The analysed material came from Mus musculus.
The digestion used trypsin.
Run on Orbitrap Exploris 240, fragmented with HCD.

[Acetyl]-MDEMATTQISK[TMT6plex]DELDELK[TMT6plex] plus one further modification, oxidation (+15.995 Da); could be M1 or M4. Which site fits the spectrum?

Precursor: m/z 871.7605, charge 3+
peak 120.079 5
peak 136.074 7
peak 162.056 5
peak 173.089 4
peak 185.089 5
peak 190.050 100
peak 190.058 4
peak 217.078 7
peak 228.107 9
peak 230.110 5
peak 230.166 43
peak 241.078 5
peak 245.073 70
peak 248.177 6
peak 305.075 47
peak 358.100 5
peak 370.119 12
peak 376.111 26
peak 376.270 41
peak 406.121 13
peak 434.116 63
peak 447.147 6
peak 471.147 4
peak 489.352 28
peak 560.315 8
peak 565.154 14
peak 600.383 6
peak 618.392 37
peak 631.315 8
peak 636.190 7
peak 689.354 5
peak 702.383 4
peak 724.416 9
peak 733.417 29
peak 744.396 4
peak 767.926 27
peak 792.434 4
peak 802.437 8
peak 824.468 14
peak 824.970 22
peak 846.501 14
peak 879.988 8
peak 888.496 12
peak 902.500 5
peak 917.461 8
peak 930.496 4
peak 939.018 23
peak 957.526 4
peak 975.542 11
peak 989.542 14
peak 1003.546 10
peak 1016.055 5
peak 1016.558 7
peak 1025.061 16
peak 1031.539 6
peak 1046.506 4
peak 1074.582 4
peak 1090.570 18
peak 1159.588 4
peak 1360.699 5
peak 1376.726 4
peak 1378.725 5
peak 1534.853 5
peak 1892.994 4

b(1)+ at 190.050, b(2)+ at 305.075 and b(3)+ at 434.116: consistent with M1, not with M4. The modification is placed on M1, which gives [Acetyl]-M[Oxidation]DEMATTQISK[TMT6plex]DELDELK[TMT6plex].

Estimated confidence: confident
Fragment ions: [(162.056, "a(1)+"), (173.089, "int. AT"), (190.050, "b(1)+"), (217.078, "int. DE-CO"), (230.110, "int. TQ"), (230.166, "tag ion"), (241.078, "b(2)-CH4SO+"), (245.073, "int. DE"), (305.075, "b(2)+"), (358.100, "int. DEM-H2O"), (370.119, "b(3)-CH4SO+"), (376.111, "int. DEM"), (376.270, "y(1)+"), (406.121, "a(3)+"), (434.116, "b(3)+"), (447.147, "int. DEMA"), (489.352, "y(2)+"), (560.315, "int. SK[TMT6plex]D"), (565.154, "b(4)+"), (600.383, "y(3)-H2O+"), (618.392, "y(3)+"), (636.190, "b(5)+"), (689.354, "int. SK[TMT6plex]DE"), (724.416, "y(8)++"), (733.417, "y(4)+"), (767.926, "y(9)++"), (824.468, "y(10)++"), (824.970, "y(10)++ 13C"), (846.501, "y(5)+"), (879.988, "y(11)-NH3++"), (888.496, "y(11)++"), (939.018, "y(12)++"), (957.526, "y(6)-H2O+"), (975.542, "y(6)+"), (989.542, "y(13)++"), (1016.055, "y(14)-H2O++"), (1016.558, "y(14)-H2O++ 13C"), (1025.061, "y(14)++"), (1090.570, "y(7)+"), (1534.853, "y(9)+")]